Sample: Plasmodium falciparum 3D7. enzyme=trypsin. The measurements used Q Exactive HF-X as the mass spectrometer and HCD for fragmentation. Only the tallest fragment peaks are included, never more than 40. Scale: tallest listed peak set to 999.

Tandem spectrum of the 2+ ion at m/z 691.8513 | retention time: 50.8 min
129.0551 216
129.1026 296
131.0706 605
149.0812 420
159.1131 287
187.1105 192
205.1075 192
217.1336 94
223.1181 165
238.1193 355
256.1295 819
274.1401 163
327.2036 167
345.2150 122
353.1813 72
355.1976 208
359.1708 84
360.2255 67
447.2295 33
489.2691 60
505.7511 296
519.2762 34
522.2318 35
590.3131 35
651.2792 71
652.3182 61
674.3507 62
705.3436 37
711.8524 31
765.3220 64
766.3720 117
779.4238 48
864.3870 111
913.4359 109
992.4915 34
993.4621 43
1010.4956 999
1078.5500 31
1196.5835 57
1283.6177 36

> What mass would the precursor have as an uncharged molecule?
It comes to 1381.688 Da, via (m/z − 1.00728) × 2.

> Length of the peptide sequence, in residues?
A total of 12 residues.

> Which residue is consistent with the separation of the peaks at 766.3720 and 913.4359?
Difference 147.0639, in line with phenylalanine (F) (residue mass 147.0684).

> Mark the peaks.
1010.4956,y8+
256.1295,b3-H2O+
129.1026,y1-H2O+
505.7511,y8++
159.1131,a2+
355.1976,b4-H2O+
187.1105,b2+
274.1401,b3+
766.3720,y6+
913.4359,y7+
359.1708,internal PFN
651.2792,internal PFNYE
360.2255,y3+
765.3220,internal PFNYEN
652.3182,y5+
489.2691,y4+
1196.5835,y10+
993.4621,y8-NH3+
1283.6177,y11+
522.2318,internal PFNY
992.4915,y8-H2O+

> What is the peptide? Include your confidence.
VSSVPFNYENVK
Assignment confidence: firm, 99%

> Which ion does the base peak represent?
Peak m/z 1010.4956 -> y8+: the last 8 residues (PFNYENVK), charge 1+.

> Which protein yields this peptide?
Rhoptry neck protein 4 (PF3D7_1116000, Q8IIK5), residues 1008 to 1019.

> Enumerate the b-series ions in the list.
b2 and b3.

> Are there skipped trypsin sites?
None.